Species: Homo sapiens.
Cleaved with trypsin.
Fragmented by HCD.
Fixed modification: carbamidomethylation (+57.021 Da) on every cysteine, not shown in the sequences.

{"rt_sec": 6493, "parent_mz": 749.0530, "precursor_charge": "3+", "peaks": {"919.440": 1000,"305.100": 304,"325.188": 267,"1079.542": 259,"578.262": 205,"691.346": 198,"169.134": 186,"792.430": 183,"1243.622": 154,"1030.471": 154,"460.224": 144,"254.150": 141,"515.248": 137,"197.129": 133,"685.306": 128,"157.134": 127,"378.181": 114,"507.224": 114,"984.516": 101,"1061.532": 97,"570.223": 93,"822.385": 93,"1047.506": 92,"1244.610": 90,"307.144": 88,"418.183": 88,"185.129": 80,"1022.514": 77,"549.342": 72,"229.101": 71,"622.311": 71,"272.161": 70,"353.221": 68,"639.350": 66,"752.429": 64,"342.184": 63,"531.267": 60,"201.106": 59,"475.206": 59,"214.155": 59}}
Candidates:
1) ALSVQASLMTPVQPMLAEACK (prob. 99%)
Elemental formula: C96H165N25O30S3; Calculated monoisotopic mass: 2244.1316 Da; Mass error: +2.5 ppm; Source protein: DNA ligase 3 (LIG3, P49916); Location: 470-490; Taxon: Homo sapiens; Stretches of unproven order: A1-L2, V4-T10, P11-V12, C20-K21
Assignments: 307.144 [y2]; 378.181 [y3]; 507.224 [y4]; 578.262 [y5]; 691.346 [y6]; 822.385 [y7]; 919.440 [y8]; 460.224 [y8++]; 1047.506 [y9]; 1243.622 [y11]; 622.311 [y11++]; 185.129 [b2]; 272.161 [b3]; 1030.471 [y9-NH3]; 515.248 [y9-H2O++]; 254.150 [b3-H2O]; 353.221 [b4-H2O]; 639.350 [b7-H2O]; 752.429 [b8-H2O]; 984.516 [b10-H2O]; 157.134 [a2]; 169.134 [internal PV-CO]; 197.129 [internal PV]; 201.106 [internal PM-CO]; 229.101 [internal PM]; 325.188 [internal PVQ]; 342.184 [internal PML]